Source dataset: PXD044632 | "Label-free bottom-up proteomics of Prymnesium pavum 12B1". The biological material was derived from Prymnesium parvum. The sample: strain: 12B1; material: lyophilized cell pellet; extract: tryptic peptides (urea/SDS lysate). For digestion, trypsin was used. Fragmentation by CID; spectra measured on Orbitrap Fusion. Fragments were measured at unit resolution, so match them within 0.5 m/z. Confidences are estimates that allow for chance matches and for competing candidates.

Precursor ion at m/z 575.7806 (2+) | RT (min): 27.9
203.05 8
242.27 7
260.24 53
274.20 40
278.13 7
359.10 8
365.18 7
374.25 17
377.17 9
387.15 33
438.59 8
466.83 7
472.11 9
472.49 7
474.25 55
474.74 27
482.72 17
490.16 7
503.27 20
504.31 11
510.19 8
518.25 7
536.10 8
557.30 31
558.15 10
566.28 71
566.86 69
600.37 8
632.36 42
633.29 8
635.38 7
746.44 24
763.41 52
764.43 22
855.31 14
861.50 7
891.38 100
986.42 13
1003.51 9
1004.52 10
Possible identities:
#1 MSGGSMKPDLK (95%)
Modified residues: none
Theoretical neutral mass: 1149.5522 Da
Precursor mass error: -4.8 ppm
Backbone bonds with an ion: 7 of 10
Protein match: Thioredoxin domain-containing protein (AB1Y20_016992, A0AB34IC41)
Location: 116-126
Species: Prymnesium parvum
Order not fixed by the main ion series: G4-M6, P8-D9
Peaks accounted for: y2-18 (242.27), y2 (260.24), y8^2 (438.59), y9^2 (466.83), y4 (472.11), y10^2 (510.19), prec-18^2 (566.28), y5 (600.37), b9 (891.38), b10-18 (986.42), b10 (1004.52)